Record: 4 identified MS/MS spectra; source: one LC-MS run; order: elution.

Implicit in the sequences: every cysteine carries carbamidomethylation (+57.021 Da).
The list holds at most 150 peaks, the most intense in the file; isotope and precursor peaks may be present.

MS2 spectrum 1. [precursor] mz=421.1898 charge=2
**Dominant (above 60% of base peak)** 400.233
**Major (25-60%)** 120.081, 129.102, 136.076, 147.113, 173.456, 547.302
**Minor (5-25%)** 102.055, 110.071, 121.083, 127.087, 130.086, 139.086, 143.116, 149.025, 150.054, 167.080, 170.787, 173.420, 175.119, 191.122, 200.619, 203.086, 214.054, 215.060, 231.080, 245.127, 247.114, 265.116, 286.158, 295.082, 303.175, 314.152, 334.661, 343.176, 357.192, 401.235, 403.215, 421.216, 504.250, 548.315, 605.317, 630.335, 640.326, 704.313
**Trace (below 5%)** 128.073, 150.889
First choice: M[+15.9949]M[+15.9949]FPAGR (fairly high, 90%)
Fragment annotation:
400.233  y4+
120.081  imm(F)
547.302  y5+
175.119  y1+
401.235  y4+ iso1
295.082  b2+
200.619  y4++
303.175  y3+
630.335  y6-CH4SO+
231.080  b2-CH4SO+
286.158  y3-NH3+
121.083  imm(F) iso1

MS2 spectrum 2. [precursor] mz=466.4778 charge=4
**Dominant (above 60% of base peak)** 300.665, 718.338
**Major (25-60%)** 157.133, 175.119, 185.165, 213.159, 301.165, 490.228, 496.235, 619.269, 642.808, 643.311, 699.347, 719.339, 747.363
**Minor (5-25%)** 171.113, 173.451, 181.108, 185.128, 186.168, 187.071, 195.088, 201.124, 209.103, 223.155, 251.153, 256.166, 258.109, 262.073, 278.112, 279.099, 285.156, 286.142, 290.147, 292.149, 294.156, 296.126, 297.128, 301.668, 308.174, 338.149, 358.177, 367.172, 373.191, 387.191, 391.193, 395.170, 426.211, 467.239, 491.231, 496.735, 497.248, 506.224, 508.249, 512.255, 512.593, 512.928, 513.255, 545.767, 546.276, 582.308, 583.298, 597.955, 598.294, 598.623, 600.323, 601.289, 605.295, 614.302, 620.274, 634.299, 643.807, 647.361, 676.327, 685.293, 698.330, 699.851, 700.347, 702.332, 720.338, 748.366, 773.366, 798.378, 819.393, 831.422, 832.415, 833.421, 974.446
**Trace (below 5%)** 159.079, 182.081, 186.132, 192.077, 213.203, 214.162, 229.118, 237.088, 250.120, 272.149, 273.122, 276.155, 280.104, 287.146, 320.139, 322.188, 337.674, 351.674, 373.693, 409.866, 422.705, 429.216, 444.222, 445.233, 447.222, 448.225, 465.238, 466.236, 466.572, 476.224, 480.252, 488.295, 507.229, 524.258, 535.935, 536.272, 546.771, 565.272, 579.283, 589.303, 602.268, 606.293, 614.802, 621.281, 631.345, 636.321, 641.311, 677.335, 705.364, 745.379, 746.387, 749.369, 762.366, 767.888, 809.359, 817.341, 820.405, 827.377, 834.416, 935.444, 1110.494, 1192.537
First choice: AGEAHLGHVFEDGPRDR (high, 99%)
Fragment annotation:
300.665  y5++
642.808  y11++
175.119  y1+
643.311  y11++ iso1
496.235  y8++
699.347  y12++
301.165  y5++ iso1
699.851  y12++ iso1
545.767  y9++
643.807  y11++ iso2
496.735  y8++ iso1
600.323  y5+
290.147  y2+
605.295  y10-H2O++
583.298  y5-NH3+
700.347  y12++ iso2
512.255  y13+++
426.211  DGPR internal
395.170  GEAH internal
512.593  y13+++ iso1
294.156  GHV internal
614.302  y10++
598.294  y16+++ iso1
301.668  y5++ iso2
582.308  y5-H2O+
308.174  HLG internal
512.928  y13+++ iso2
292.149  y5-NH3++
597.955  y16+++
338.149  EAH internal
358.177  y6++
974.446  y8-NH3+
773.366  b8+
698.330  y6-NH3+
258.109  b3+
387.191  b8++
634.299  y11-NH3++
598.623  y16+++ iso2
322.188  AHL internal
536.272  y14+++ iso1
745.379  a8+
429.216  y3-NH3+
445.233  HLGH internal
409.866  y10+++
636.321  b7+
827.377  y7-NH3+
422.705  y7++
535.935  y14+++
767.888  y13++
273.122  y2-NH3+
614.802  y10++ iso1
579.283  b6+
272.149  y4++
Likely interfering peptide: VLVEAEDR (2+), giving b2+ 213.159, y4+ 490.228, y5+ 619.269, y6+ 718.338, y7+ 831.422

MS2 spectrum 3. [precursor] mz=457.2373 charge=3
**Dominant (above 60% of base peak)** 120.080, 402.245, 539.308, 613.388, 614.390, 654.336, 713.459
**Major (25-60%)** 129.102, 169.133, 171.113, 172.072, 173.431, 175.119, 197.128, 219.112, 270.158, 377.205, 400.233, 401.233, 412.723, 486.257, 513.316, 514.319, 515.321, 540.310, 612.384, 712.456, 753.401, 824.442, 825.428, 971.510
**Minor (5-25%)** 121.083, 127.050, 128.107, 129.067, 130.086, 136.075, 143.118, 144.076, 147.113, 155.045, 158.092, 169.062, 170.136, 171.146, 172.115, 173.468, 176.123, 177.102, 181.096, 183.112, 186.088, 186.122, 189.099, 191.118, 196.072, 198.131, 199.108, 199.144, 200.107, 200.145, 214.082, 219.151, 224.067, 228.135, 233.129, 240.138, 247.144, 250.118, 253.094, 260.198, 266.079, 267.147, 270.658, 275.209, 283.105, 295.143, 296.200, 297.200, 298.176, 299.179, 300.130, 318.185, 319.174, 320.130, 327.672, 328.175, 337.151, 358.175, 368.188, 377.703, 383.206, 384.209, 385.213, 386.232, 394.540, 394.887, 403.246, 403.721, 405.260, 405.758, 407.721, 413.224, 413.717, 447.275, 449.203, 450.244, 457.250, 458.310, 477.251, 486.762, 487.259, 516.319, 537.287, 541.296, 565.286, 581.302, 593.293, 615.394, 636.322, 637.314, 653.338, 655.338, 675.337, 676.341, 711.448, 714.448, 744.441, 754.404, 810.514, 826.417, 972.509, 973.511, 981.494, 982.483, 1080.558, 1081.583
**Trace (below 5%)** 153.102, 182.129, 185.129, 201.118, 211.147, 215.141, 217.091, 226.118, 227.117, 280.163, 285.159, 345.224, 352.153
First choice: NGQVFAVDHGGLR (high, 99%)
Fragment annotation:
539.308  y5+
402.245  y4+
654.336  y6+
120.080  imm(F)
412.723  y8++
824.442  y8+
486.257  y9++
753.401  y7+
175.119  y1+
270.158  y5++
540.310  y5+ iso1
172.072  b2+
971.510  y9+
377.205  y7++
327.672  y6++
413.224  y8++ iso1
283.105  b3-NH3+
655.338  y6+ iso1
300.130  b3+
754.404  y7+ iso1
486.762  y9++ iso1
403.246  y4+ iso1
144.076  a2+
377.703  y7++ iso1
318.185  VFA internal
972.509  y9+ iso1
328.175  y6++ iso1
637.314  y6-NH3+
155.045  b2-NH3+
176.123  y1+ iso1
477.251  y9-H2O++
487.259  y9++ iso2
973.511  y9+ iso2
270.658  y5++ iso1
403.721  y8-H2O++
636.322  y6-H2O+
121.083  imm(F) iso1
228.135  GGL internal
158.092  y1-NH3+
285.159  GQV internal
345.224  y3+

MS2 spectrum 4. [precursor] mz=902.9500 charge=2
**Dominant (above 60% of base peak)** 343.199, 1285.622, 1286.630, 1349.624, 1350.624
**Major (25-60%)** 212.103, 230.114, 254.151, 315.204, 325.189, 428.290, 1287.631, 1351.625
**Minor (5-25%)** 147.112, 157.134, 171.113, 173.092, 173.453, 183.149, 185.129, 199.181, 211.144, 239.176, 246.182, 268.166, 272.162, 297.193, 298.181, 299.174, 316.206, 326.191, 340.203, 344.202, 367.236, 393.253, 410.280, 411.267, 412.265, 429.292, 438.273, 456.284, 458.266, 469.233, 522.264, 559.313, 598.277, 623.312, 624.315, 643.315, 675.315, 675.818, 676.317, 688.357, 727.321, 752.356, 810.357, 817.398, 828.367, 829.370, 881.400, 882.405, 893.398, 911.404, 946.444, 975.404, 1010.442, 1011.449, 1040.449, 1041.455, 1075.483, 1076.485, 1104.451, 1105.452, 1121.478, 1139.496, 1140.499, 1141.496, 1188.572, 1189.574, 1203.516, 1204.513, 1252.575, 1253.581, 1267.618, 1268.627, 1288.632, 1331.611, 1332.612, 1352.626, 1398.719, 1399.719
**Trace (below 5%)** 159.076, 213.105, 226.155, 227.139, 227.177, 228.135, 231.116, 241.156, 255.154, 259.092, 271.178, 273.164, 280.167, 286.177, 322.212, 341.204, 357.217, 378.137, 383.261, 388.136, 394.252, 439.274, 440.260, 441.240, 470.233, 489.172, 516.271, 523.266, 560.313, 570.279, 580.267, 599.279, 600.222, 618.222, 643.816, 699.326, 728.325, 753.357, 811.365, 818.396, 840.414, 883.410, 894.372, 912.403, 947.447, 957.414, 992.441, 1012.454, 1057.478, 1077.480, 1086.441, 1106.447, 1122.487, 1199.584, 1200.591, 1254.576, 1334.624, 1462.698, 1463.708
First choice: IGTALPLEEEETM[+15.9949]EVK (high, 99%)
Fragment annotation:
1285.622  y11-CH4SO+
1349.624  y11+
1286.630  y11-CH4SO+ iso1
343.199  b4+
1350.624  y11+ iso1
325.189  b4-H2O+
315.204  a4+
212.103  GTA-H2O internal
230.114  GTA internal
1351.625  y11+ iso2
1287.631  y11-CH4SO+ iso2
254.151  b3-H2O+
428.290  a5+
1139.496  y9+
272.162  b3+
1140.499  y9+ iso1
623.312  y5+
438.273  b5-H2O+
727.321  PLEEEE internal
344.202  b4+ iso1
675.315  y11++
1075.483  y9-CH4SO+
469.233  PLEE internal
1010.442  y8+
598.277  PLEEE internal
675.818  y11++ iso1
559.313  y5-CH4SO+
1252.575  y10+
946.444  y8-CH4SO+
326.191  b4-H2O+ iso1
881.400  y7+
752.356  y6+
1076.485  y9-CH4SO+ iso1
522.264  y4+
1352.626  y11+ iso3
316.206  a4+ iso1
456.284  b5+
1188.572  y10-CH4SO+
1011.449  y8+ iso1
171.113  b2+
688.357  y6-CH4SO+
1331.611  y11-H2O+
676.317  y11++ iso2
1288.632  y11-CH4SO+ iso3
1253.581  y10+ iso1
1141.496  y9+ iso2
246.182  y2+
429.292  a5+ iso1
817.398  y7-CH4SO+
1332.612  y11-H2O+ iso1
624.315  y5+ iso1
458.266  y4-CH4SO+
882.405  y7+ iso1
1121.478  y9-H2O+
1189.574  y10-CH4SO+ iso1
643.315  y11-CH4SO++
147.112  y1+
268.166  TAL-H2O internal
947.447  y8-CH4SO+ iso1
728.325  PLEEEE internal iso1
213.105  GTA-H2O internal iso1
1012.454  y8+ iso2
439.274  b5-H2O+ iso1
1122.487  y9-H2O+ iso1
286.177  TAL internal
1462.698  y12+
1463.708  y12+ iso1
643.816  y11-CH4SO++ iso1
255.154  b3-H2O+ iso1
599.279  PLEEE internal iso1
1254.576  y10+ iso2
883.410  y7+ iso2
560.313  y5-CH4SO+ iso1
273.164  b3+ iso1
231.116  GTA internal iso1
818.396  y7-CH4SO+ iso1
378.137  ETM[+15.9949] internal
992.441  y8-H2O+
388.136  EEE internal
357.217  y3-H2O+
1077.480  y9-CH4SO+ iso2
470.233  PLEE internal iso1
753.357  y6+ iso1
523.266  y4+ iso1

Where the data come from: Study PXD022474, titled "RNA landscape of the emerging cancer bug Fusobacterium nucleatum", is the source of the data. This sample is of Fusobacterium nucleatum subsp. nucleatum ATCC 23726 origin. Sample details: strain: ATCC 23726. Protease for the digest: trypsin. Fragmentation: HCD; instrument: Orbitrap Fusion.